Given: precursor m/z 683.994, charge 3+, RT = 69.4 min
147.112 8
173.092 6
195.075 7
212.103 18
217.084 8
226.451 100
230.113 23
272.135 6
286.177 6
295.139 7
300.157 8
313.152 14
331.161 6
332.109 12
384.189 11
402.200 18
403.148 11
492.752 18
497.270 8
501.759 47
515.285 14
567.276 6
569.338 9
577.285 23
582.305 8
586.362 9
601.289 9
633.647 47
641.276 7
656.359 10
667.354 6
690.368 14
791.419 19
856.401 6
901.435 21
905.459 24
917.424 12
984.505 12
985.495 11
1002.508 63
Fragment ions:
147.112 → y1
577.285 → y5
690.368 → y6
791.419 → y7
905.459 → y8
1002.508 → y9
501.759 → y9 2+
567.276 → y10 2+
230.113 → b2
331.161 → b3
402.200 → b4
515.285 → b5
917.424 → b9
984.505 → y9-H2O
985.495 → y9-NH3
492.752 → y9-H2O 2+
212.103 → b2-H2O
313.152 → b3-H2O
384.189 → b4-H2O
497.270 → b5-H2O
173.092 → TA internal
217.084 → SE internal
286.177 → TAI internal
332.109 → SED internal
403.148 → ASED internal
Candidates, best first:
#1 TQTAIASEDMPNTLTEAEK: firm, 99%
Elemental formula: C84H140N22O35S; Intensity explained: 61%; Bonds covered: 11 of 18; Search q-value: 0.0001; Species: Homo sapiens; Measured neutral mass: 2048.960 Da

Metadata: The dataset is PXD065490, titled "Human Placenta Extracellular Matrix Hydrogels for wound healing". This sample is of Homo sapiens origin. Sample conditions: material: decellularized placental extracellular matrix. Digested with trypsin. The data come from Orbitrap Exploris 480.